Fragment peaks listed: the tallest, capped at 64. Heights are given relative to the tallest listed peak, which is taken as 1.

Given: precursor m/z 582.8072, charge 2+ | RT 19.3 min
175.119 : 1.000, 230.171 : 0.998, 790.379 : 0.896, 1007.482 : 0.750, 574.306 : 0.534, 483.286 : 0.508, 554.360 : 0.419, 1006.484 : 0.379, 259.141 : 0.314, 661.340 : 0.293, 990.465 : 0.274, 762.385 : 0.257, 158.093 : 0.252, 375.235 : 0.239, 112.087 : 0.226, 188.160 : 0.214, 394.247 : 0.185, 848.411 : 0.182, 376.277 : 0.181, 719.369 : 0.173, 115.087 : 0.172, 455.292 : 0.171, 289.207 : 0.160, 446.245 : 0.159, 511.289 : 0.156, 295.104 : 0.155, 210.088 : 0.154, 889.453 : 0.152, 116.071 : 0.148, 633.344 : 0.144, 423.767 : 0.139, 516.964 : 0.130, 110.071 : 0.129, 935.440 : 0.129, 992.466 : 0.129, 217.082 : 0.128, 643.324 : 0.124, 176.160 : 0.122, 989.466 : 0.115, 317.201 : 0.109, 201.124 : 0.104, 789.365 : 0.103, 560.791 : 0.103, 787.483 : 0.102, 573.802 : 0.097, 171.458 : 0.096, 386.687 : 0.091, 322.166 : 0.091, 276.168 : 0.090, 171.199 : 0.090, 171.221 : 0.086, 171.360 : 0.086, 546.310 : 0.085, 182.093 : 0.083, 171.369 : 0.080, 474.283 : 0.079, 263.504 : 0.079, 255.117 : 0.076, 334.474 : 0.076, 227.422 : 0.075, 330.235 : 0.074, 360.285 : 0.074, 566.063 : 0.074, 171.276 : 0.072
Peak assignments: y1 at 175.119, y2 at 276.168, y3 at 375.235, y6 at 719.369, y7 at 848.411, b1 at 317.201, b2 at 446.245, b3 at 574.306, b4 at 661.340, b5 at 790.379, b6 at 889.453, y1-NH3 at 158.093, y2-NH3 at 259.141, b4-H2O at 643.324, a1 at 289.207, a3 at 546.310, a4 at 633.344, a5 at 762.385, prec-H2O++ at 573.802, immonium R-NH3 at 112.087, intact tag at 230.171
Hits:
1. [TMT6plex]-SQ[Deamidated]QSEVTR [secure, 99%]
Modifications: a TMT 6/10/11-plex tag on the N-terminus and deamidation on Q2
Elemental formula: C44[13C]4H82N13[15N]O19
Precursor mass error: +1.1 ppm
Bonds covered: 7 of 7
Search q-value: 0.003
Protein match: SH3 domain-binding glutamic acid-rich-like protein 3 (SH3BGRL3, Q9H299)
Protein positions: 19-26
Precursor neutral mass: 1163.600 Da
Order not fixed by the main ion series: none

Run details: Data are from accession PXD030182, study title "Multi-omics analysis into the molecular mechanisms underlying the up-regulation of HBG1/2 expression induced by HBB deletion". organism=Homo sapiens. Conditions of this sample: strain: HUDEP2; material: cells; mixed conditions: wild type and HBB knockout. Proteins were subjected to digestion with trypsin. Acquisition details: instrument LTQ Orbitrap, fragmentation HCD.